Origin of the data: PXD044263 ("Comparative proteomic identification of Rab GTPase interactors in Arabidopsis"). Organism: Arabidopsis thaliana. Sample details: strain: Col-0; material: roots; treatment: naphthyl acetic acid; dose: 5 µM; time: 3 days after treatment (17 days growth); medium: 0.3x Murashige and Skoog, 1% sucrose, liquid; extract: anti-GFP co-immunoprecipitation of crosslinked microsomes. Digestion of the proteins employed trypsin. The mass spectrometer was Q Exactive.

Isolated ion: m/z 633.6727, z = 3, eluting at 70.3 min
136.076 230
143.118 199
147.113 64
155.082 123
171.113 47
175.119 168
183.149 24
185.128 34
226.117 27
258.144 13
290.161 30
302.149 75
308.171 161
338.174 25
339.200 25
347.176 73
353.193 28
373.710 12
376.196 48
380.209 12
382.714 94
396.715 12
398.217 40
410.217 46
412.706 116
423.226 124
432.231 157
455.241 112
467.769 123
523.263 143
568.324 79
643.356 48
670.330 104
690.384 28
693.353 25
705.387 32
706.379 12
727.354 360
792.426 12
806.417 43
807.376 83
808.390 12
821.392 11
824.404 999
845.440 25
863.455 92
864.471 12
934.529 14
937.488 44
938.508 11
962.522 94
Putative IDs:
  AVHFLHTGVIPGFFSNR (high, 99%)
Modified residues: none; Molecular formula: C90H131N25O21; Matched intensity: 78%; Backbone bonds with an ion: 13 of 16; Observed mass: 1897.996 Da; Stretches of unproven order: A1-V2, T7-G8, S15-N16
Identified fragments:
136.076 230 ?
143.118 199 a2
147.113 64 ?
155.082 123 int PG
171.113 47 b2
175.119 168 y1
183.149 24 ?
185.128 34 ?
226.117 27 ?
258.144 13 int TGV
290.161 30 b3-H2O
302.149 75 int PGF
308.171 161 b3
338.174 25 ?
339.200 25 ?
347.176 73 ?
353.193 28 b6++
373.710 12 ?
376.196 48 y3
380.209 12 ?
382.714 94 ?
396.715 12 ?
398.217 40 int HFL
410.217 46 ?
412.706 116 y7++
423.226 124 b8-H2O++
432.231 157 b8++
455.241 112 b4
467.769 123 ?
523.263 143 y4
568.324 79 b5
643.356 48 ?
670.330 104 y5
690.384 28 ?
693.353 25 ?
705.387 32 b6
706.379 12 ?
727.354 360 y6
792.426 12 ?
806.417 43 ?
807.376 83 y7-NH3
808.390 12 ?
821.392 11 ?
824.404 999 y7
845.440 25 b8-H2O
863.455 92 b8
864.471 12 ?
934.529 14 a9
937.488 44 y8
938.508 11 ?
962.522 94 b9